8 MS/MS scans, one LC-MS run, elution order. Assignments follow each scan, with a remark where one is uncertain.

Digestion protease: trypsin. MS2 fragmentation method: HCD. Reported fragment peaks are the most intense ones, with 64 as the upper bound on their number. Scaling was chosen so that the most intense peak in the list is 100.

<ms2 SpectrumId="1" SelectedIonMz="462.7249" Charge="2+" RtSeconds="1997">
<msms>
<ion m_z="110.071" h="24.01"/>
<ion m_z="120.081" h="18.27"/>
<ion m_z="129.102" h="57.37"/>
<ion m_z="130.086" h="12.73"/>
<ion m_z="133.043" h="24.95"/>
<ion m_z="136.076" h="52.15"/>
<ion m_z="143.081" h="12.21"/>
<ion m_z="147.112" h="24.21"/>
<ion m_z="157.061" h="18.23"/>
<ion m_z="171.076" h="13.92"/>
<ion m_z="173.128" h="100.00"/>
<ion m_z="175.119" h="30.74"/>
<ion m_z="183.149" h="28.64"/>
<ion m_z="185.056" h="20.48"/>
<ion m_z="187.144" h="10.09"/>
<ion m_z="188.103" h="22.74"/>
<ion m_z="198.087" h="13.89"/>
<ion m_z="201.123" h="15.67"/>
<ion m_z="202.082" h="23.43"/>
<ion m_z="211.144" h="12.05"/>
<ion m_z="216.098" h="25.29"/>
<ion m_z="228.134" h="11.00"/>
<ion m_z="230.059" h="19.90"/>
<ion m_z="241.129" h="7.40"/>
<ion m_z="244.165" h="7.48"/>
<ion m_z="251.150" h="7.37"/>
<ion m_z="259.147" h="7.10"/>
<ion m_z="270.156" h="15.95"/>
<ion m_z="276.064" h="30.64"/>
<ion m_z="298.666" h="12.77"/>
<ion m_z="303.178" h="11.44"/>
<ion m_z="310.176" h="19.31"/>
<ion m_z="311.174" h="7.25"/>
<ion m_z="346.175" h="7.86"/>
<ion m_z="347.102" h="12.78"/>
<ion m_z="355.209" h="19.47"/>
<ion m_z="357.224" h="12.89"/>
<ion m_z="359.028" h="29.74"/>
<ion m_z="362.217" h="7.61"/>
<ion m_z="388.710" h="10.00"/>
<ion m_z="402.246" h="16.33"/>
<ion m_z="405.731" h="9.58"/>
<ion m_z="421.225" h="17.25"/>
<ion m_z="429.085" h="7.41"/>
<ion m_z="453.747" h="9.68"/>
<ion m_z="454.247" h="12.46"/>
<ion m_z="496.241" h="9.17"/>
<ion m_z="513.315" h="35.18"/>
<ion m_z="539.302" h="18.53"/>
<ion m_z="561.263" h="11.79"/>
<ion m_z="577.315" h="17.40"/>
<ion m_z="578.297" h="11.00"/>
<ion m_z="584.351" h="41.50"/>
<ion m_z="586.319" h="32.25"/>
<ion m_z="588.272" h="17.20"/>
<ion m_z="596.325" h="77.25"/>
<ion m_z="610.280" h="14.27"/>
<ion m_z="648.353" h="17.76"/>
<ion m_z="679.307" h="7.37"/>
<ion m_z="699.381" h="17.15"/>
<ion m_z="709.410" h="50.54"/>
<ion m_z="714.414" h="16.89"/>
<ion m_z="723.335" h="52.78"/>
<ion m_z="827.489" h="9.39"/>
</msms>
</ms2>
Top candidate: SNLNADYK
Estimated confidence: likely
Peaks accounted for: 147.112 -> y1, 310.176 -> y2, 496.241 -> y4, 610.280 -> y5, 202.082 -> b2, 129.102 -> y1-H2O, 130.086 -> y1-NH3, 185.056 -> b2-NH3, 136.076 -> immonium Y
Further peaks fit a co-eluting peptide: C(cam)DAGVVM(ox)R [z=2] - 175.119 -> y1, 276.064 -> b2, 347.102 -> b3, 421.225 -> y3, 577.315 -> y5, 648.353 -> y6

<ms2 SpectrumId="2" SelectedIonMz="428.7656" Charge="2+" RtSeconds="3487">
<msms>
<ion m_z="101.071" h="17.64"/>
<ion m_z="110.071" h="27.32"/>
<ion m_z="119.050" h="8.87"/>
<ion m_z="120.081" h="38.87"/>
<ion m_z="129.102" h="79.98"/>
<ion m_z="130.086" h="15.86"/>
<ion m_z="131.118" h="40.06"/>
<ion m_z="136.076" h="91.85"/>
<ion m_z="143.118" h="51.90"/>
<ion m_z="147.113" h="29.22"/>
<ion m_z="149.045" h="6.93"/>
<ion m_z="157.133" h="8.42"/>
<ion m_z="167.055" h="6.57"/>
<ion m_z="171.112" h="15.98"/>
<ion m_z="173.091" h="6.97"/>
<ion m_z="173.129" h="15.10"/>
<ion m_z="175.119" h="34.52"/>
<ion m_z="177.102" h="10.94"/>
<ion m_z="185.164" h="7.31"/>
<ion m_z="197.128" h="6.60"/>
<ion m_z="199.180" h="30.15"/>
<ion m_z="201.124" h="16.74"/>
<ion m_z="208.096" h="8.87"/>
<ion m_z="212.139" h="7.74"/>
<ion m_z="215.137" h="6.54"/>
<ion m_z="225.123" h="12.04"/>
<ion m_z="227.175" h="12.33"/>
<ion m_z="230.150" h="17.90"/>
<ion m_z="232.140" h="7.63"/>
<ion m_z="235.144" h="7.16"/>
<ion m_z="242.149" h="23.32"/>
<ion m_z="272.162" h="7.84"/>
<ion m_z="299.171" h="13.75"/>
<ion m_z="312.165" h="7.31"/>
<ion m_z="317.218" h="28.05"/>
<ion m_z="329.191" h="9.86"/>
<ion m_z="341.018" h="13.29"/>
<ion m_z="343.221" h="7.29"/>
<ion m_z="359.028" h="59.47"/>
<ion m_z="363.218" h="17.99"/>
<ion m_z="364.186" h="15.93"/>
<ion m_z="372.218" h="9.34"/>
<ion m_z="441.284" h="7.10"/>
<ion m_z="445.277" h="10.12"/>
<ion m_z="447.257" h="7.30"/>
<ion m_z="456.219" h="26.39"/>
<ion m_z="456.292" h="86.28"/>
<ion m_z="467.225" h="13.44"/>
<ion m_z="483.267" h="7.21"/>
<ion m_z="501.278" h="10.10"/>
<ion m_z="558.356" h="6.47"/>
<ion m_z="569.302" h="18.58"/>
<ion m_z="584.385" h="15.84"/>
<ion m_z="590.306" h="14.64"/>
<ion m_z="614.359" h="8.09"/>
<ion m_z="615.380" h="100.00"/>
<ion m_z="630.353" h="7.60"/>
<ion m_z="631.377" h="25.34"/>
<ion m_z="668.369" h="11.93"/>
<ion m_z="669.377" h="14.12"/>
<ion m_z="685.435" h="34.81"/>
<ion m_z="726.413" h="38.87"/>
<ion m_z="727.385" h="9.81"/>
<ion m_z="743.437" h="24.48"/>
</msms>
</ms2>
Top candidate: LQGLQGLK
Estimated confidence: probable
Molecular formula: C38H69N11O11
Calculated mass: 855.5178 Da
Peaks accounted for: 147.113 -> y1, 317.218 -> y3, 445.277 -> y4, 558.356 -> y5, 615.380 -> y6, 743.437 -> y7, 372.218 -> y7²⁺, 242.149 -> b2, 299.171 -> b3, 129.102 -> y1-H2O, 130.086 -> y1-NH3, 726.413 -> y7-NH3, 225.123 -> b2-NH3, 101.071 -> immonium Q
Further peaks fit a co-eluting peptide: SRPDIVIATPGR [z=3] - 175.119 -> y1, 232.140 -> y2, 329.191 -> y3, 456.219 -> b4, 501.278 -> y5, 569.302 -> b5, 614.359 -> y6, 668.369 -> b6

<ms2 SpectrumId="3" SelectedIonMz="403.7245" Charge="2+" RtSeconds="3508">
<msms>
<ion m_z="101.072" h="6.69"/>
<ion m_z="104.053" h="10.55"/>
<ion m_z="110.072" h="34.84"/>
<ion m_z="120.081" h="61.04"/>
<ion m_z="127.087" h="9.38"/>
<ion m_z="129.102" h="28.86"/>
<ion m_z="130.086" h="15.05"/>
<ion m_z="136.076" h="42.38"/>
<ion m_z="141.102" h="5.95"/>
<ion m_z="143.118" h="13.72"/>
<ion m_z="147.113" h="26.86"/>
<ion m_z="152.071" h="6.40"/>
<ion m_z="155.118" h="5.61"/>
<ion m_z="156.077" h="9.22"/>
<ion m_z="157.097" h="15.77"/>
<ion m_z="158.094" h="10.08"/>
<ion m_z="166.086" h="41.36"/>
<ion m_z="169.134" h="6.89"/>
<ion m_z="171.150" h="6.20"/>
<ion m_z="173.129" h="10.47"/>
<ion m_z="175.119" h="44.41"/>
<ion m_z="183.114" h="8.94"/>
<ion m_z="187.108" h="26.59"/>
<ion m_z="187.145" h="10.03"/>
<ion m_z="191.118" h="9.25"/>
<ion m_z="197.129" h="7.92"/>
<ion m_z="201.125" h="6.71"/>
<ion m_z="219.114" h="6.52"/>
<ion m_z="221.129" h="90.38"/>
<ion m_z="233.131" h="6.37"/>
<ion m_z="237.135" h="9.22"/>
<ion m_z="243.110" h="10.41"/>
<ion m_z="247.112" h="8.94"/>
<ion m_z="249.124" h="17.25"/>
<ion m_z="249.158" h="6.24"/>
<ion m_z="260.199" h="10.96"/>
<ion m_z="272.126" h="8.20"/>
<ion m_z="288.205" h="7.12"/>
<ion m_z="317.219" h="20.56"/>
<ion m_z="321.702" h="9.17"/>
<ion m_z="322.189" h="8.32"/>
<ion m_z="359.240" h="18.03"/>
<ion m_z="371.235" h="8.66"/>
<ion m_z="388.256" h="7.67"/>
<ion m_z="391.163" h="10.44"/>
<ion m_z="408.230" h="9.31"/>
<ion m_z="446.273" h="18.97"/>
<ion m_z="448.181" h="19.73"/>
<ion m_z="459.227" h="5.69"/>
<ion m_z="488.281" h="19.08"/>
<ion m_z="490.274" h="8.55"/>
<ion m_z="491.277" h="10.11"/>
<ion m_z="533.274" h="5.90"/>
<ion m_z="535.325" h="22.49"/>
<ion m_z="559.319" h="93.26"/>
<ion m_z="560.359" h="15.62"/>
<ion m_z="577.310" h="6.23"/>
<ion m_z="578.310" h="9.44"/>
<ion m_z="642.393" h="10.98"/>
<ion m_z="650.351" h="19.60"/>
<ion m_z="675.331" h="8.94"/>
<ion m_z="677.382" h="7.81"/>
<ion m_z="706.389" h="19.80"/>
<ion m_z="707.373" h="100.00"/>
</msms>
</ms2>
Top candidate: VGDFAGIK
Estimated confidence: confident
Molecular formula: C37H59N9O11
Calculated mass: 805.4334 Da
Peaks accounted for: 147.113 -> y1, 260.199 -> y2, 317.219 -> y3, 388.256 -> y4, 535.325 -> y5, 650.351 -> y6, 707.373 -> y7, 157.097 -> b2, 272.126 -> b3, 130.086 -> y1-NH3, 129.102 -> a2, 391.163 -> int. GDFA, 120.081 -> immonium F

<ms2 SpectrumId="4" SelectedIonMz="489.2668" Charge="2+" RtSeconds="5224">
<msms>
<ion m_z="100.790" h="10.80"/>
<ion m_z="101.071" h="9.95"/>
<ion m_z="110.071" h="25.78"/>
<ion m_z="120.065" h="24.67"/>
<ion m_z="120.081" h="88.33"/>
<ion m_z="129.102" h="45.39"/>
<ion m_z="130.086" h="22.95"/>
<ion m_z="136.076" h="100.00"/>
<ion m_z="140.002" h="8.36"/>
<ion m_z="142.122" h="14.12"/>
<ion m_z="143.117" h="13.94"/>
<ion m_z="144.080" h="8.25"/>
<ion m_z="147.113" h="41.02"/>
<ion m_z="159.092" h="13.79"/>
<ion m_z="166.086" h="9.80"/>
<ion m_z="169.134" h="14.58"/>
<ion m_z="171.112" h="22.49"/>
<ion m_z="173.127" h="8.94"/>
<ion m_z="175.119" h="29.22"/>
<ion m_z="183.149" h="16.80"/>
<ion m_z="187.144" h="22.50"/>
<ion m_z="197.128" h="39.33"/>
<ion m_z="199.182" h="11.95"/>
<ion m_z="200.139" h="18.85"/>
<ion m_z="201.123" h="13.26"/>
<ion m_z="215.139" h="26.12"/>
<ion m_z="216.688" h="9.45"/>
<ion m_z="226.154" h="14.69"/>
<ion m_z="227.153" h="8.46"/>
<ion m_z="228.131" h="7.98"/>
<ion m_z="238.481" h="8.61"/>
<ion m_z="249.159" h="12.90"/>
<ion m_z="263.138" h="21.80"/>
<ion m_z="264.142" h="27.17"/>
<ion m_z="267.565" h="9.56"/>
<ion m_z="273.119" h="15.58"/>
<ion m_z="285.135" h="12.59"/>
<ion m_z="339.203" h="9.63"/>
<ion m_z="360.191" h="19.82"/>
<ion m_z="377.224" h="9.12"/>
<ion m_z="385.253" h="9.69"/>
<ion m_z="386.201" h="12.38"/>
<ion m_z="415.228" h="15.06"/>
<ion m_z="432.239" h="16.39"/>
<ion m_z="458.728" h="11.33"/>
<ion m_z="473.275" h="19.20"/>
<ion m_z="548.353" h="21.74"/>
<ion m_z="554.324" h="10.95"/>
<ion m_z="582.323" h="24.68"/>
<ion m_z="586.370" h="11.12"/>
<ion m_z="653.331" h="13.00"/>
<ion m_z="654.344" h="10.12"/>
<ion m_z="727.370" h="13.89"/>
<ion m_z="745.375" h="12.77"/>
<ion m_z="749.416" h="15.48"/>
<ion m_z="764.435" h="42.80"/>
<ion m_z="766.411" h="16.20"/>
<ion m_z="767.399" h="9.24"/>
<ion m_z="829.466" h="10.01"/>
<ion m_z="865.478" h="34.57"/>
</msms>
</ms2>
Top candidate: unidentified

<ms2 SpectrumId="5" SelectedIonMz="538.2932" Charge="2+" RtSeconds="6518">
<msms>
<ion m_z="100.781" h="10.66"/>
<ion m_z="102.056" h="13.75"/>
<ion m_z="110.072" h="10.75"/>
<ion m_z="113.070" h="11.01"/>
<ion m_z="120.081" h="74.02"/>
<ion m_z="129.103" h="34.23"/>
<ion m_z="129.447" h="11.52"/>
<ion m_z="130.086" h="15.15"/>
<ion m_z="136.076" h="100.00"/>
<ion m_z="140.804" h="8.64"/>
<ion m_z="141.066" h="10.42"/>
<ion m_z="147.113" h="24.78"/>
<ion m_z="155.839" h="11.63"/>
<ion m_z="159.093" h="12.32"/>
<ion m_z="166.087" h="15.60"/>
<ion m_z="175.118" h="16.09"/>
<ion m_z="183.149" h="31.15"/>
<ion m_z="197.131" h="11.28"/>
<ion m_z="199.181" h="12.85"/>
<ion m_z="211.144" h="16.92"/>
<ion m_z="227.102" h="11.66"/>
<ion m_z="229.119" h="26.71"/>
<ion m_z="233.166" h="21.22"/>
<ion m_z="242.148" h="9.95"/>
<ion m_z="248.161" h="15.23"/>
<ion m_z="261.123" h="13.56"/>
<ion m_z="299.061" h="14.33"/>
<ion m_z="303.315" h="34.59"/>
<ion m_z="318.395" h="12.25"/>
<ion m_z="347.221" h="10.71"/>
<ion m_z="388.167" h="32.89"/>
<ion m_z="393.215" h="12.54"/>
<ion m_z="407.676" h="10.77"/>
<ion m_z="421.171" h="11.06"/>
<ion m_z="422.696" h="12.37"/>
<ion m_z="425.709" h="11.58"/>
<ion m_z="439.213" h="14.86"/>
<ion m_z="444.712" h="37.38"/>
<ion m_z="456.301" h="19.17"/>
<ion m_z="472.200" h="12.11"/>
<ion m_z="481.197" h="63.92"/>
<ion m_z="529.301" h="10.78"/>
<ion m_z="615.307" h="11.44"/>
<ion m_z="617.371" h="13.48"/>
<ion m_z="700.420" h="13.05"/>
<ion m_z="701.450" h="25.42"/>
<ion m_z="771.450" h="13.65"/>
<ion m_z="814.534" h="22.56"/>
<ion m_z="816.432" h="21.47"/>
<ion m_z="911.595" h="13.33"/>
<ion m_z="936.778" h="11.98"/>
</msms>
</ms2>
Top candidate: unknown

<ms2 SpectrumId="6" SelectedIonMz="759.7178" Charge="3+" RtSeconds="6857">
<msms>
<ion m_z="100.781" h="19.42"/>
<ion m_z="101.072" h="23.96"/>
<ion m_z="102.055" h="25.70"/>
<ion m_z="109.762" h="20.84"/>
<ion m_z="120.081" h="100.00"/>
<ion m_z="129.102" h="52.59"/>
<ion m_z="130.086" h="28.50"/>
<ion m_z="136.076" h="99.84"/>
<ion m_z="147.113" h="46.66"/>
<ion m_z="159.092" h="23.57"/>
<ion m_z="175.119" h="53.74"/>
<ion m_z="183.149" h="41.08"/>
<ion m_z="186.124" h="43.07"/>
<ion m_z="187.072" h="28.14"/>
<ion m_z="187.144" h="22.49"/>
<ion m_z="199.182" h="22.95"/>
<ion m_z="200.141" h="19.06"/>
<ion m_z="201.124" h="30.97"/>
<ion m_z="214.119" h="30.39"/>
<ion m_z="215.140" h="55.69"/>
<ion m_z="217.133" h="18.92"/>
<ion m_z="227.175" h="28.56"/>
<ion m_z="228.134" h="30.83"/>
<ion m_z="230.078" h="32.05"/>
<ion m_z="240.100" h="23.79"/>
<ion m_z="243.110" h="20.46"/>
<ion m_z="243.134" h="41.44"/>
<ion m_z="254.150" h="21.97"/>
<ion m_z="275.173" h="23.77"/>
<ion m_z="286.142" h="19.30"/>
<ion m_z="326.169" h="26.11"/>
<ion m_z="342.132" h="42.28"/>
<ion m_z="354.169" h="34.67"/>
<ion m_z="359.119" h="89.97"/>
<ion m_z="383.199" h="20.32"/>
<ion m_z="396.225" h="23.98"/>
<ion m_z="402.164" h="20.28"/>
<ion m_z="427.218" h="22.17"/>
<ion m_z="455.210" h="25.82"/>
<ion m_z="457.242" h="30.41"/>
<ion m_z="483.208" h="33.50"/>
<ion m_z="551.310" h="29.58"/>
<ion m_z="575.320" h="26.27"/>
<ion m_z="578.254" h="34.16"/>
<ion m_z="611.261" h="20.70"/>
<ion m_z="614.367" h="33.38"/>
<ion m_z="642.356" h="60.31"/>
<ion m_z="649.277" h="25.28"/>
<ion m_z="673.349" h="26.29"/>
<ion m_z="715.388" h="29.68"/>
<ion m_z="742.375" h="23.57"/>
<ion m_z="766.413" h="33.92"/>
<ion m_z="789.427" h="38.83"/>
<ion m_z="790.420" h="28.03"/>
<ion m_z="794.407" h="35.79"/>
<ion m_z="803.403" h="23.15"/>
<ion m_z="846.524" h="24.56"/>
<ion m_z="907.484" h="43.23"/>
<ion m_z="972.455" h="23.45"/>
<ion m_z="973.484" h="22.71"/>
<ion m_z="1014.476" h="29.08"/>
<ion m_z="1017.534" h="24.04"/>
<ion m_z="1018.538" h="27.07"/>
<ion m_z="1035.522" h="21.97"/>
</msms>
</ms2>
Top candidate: no peptide assigned

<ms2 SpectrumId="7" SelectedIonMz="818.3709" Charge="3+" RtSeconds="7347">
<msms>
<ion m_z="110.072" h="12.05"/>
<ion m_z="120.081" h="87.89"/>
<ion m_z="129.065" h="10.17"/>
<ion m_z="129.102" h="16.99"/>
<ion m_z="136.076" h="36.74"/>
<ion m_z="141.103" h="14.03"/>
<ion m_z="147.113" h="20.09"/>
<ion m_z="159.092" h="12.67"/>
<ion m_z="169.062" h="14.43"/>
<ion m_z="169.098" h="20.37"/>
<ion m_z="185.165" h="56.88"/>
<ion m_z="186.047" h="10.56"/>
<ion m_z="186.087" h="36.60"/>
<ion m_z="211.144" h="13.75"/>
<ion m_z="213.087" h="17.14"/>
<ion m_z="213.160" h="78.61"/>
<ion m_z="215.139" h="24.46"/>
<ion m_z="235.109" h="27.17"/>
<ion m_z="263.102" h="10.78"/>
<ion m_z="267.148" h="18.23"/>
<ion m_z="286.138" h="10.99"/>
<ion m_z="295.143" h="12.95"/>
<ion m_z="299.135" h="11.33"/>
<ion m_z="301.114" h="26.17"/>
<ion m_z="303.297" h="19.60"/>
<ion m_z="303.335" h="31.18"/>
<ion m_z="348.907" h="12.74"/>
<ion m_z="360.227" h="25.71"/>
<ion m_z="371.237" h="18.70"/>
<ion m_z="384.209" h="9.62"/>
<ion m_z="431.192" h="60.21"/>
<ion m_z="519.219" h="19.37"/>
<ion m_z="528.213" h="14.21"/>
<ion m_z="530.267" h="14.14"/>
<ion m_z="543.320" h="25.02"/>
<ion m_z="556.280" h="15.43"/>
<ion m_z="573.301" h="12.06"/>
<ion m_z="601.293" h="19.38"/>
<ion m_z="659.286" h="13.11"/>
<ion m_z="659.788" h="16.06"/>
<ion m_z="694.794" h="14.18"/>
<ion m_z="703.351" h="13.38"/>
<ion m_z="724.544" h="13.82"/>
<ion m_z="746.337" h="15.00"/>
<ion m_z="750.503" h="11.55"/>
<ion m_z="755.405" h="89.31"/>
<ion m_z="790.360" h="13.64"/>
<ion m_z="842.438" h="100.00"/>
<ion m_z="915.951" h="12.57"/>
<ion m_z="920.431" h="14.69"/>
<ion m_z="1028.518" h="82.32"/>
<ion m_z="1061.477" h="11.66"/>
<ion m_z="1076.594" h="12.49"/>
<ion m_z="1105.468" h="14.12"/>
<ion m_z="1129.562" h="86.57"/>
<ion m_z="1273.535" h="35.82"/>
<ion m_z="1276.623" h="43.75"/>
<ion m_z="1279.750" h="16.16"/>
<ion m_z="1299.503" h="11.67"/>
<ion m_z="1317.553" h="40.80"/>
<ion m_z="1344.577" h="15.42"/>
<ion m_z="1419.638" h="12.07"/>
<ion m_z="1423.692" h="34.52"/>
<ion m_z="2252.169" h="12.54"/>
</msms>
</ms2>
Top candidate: no peptide assigned

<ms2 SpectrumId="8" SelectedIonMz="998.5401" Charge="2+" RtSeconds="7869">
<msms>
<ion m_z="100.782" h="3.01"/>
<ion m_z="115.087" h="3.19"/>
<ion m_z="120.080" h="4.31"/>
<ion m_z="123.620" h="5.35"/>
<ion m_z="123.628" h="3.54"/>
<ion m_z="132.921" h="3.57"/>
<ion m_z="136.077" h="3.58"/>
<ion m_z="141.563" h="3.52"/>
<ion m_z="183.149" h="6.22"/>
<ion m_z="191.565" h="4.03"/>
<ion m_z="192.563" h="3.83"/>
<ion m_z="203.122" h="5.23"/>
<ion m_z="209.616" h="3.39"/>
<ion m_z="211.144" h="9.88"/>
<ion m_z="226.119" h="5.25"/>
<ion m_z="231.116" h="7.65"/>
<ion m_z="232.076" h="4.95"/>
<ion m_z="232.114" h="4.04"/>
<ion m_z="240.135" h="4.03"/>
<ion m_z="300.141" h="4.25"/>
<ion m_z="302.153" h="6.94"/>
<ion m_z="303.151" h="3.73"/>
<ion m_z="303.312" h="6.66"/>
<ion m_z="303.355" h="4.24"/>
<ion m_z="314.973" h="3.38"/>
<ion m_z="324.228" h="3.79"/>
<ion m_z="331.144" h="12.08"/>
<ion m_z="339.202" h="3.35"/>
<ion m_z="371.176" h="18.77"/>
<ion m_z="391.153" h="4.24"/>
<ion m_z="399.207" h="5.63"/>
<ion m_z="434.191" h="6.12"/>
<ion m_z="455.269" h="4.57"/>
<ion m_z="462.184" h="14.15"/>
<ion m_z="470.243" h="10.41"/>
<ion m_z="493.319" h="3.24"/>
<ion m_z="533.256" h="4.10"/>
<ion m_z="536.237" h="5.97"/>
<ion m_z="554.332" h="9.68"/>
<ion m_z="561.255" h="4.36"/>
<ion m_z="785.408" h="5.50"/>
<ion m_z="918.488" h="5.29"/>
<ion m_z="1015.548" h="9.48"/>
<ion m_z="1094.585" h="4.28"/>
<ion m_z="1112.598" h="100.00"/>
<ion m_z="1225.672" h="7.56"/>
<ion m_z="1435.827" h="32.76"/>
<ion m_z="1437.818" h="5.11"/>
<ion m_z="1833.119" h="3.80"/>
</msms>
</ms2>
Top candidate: unidentified